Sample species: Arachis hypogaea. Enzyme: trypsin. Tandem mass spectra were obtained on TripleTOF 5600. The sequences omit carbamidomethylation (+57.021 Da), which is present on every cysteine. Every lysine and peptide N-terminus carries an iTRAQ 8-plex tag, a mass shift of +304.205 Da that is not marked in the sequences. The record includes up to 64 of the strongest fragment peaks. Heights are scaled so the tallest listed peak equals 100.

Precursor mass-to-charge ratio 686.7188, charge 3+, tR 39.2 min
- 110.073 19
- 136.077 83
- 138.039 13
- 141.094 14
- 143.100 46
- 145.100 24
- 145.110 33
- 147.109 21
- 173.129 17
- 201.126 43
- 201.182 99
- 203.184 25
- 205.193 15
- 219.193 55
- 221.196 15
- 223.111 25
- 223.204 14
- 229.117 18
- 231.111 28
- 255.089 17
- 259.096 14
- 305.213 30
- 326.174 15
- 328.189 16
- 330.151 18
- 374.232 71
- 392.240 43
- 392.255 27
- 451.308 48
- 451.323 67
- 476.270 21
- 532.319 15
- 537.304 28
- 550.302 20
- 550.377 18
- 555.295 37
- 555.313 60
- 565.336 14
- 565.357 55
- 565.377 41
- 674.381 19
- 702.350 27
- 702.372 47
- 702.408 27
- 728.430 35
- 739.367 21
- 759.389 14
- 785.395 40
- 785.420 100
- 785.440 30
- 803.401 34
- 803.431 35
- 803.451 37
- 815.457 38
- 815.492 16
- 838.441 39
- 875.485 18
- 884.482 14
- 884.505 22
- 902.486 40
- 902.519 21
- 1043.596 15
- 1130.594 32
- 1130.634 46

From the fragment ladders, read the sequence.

The 3+ precursor at m/z 686.7188 corresponds to a neutral mass of 2057.135 Da.

Take water plus a proton (19.018) as the start and read the y series from the C-terminus:
y1 451.323: +432.305 = K(+304.21)
y2 565.357: +114.034 = N
y3 728.430: +163.073 = Y
y4 815.457: +87.027 = S
From the end of the y ladder to the whole peptide (MH+): 1242.68 = a stretch that the mass alone does not identify

b ladder from the N-terminus, baseline proton = 1.007:
b1 392.240: +391.233 = S with the terminal +304.21
b2 555.313: +163.073 = Y
b3 702.372: +147.059 = F
b4 803.431: +101.059 = T
b5 902.486: +99.055 = V
b7 1130.594: +228.108 = a gap that fits D + L/I, or E + V, or M + P (order open)

Across the two ladders, b 1130.594 to the complement of y 815.457: 113.10 = L/I

That gives SYFTV<gap 228.108>LSYNK; these steps do not settle the rest. I and L are not distinguished.

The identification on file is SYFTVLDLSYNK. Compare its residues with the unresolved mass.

228.108 Da is LD, whose residues add up to 228.111.
Total: 2057.129 Da calculated, 2057.135 Da from the precursor.

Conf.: confident
Fragment annotation:
  451.323 y1 +K
  565.357 y2 +N
  728.430 y3 +Y
  815.457 y4 +S
  392.240 b1 +S
  555.313 b2 +Y
  702.372 b3 +F
  803.431 b4 +T
  902.486 b5 +V
  1130.594 b7 +LD
  537.304 b2-H2O
  785.420 b4-H2O
  884.482 b5-H2O
  674.381 a3
  136.077 immonium Y
  305.213 intact tag